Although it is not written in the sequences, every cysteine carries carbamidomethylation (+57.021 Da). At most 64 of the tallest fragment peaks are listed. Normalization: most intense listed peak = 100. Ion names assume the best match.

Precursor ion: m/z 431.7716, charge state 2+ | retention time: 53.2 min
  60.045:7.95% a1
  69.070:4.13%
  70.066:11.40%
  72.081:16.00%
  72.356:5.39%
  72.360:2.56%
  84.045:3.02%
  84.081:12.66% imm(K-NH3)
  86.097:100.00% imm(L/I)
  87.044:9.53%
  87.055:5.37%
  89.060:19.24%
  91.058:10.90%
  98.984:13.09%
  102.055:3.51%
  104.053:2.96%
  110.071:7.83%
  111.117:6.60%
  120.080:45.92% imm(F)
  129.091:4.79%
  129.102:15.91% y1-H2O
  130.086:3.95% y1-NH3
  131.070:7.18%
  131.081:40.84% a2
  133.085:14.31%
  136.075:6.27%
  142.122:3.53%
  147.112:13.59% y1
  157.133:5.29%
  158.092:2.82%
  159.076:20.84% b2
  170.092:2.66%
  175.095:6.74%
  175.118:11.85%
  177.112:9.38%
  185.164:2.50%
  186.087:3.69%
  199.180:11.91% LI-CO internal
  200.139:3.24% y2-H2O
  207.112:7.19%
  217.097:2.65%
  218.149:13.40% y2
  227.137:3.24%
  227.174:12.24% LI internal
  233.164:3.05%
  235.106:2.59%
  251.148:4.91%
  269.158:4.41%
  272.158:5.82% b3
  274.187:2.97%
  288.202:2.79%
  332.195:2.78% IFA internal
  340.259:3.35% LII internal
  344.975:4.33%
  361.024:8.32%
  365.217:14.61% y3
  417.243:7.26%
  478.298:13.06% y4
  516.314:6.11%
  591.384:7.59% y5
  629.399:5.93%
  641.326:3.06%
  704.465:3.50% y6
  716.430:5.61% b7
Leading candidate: SALIIFAK 99%
Mods: none
Chemical formula: C42H71N9O10
Monoisotopic mass: 861.5324 Da
Mass error: -4.3 ppm
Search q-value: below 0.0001
Source protein: Glycosyltransferase (NITMOv2_4084, A0A0K2GIN6)
Neutral mass: 861.529 Da
Stretches of unproven order: S1-A2

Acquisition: The sample was sourced from Nitrospira moscoviensis. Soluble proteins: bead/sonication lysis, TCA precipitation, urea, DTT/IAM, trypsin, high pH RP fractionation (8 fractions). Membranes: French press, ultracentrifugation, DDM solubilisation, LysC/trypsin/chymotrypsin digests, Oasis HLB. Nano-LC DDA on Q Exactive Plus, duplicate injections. Conditions of this sample: run type: fraction series; strain: M-1; genome: NZ_CP011801.1; material: cells; medium: NOB mineral salts medium with nitrite; setting: membrane bioreactor, steady state; extract: soluble protein fraction, high pH reversed-phase fractionated; fraction: high pH fraction 6. Digestion was done with trypsin.